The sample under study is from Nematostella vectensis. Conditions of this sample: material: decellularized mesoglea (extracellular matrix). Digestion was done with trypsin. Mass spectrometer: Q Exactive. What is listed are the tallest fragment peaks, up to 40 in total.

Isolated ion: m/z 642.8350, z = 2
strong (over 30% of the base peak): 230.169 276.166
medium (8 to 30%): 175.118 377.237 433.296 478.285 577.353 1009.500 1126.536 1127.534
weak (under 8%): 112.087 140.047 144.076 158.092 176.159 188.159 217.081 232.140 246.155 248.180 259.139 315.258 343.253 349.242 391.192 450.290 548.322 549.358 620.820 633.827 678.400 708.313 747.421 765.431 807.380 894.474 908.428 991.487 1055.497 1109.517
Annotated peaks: y1+ = 175.118; y2+ = 276.166; y3+ = 391.192; y6+ = 708.313; y7+ = 807.380; y8+ = 908.428; b1+ = 377.237; b2+ = 478.285; b3+ = 577.353; b4+ = 678.400; b5+ = 765.431; b6+ = 894.474; b7+ = 1009.500; y1-NH3+ = 158.092; y2-NH3+ = 259.139; b5-H2O+ = 747.421; b7-H2O+ = 991.487; a1+ = 349.242; a2+ = 450.290; a3+ = 549.358; parent-H2O++ = 633.827; internal SE = 217.081; Imm-R-NH3 = 112.087; tag ion = 230.169
Peptide: [+229.1629]-FTVTSEDTR
Confidence: 0.99
Mods: a TMT 6/10/11-plex tag on the N-terminus
Molecular formula: C52[13C]4H90N13[15N]O20
Monoisotopic mass: 1283.6560 Da
From protein: Ig-like domain-containing protein (NEMVEDRAFT_v1g80630, A7RGL3)
Protein positions: 161-169
Protein's organism: Nematostella vectensis
Order not shown by the fragments: none